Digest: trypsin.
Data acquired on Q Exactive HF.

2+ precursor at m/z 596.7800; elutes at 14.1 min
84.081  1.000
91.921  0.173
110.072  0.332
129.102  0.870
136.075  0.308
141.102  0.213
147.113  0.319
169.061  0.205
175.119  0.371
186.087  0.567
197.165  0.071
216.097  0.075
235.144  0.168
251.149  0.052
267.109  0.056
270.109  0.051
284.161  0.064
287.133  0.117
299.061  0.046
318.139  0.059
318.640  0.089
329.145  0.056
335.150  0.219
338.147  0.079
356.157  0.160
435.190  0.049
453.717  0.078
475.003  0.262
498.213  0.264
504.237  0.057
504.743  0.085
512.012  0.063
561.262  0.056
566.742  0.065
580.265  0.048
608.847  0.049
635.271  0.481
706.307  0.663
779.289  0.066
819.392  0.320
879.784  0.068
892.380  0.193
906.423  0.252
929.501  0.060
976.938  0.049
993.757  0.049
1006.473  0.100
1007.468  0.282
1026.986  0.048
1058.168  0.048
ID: ANTSLAHYC[+57.0215]R
Match confidence: very strong, 99%
Molecular formula: C49H77N17O16S
Calculated mass: 1191.5455 Da
Explained intensity: 51%
Cleavages seen: 9 of 9
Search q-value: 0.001
Residues whose order the peaks leave open: none
Peaks accounted for: {"y1": 175.119, "y2": 335.150, "y3": 498.213, "y4": 635.271, "y5": 706.307, "y6": 819.392, "y7": 906.423, "y7^2": 453.717, "y8": 1007.468, "y8^2": 504.237, "y9^2": 561.262, "b2": 186.087, "b3": 287.133, "b2-NH3": 169.061, "b3-NH3": 270.109, "b4-H2O": 356.157, "internal-NT": 216.097, "imm. H": 110.072, "imm. Y": 136.075}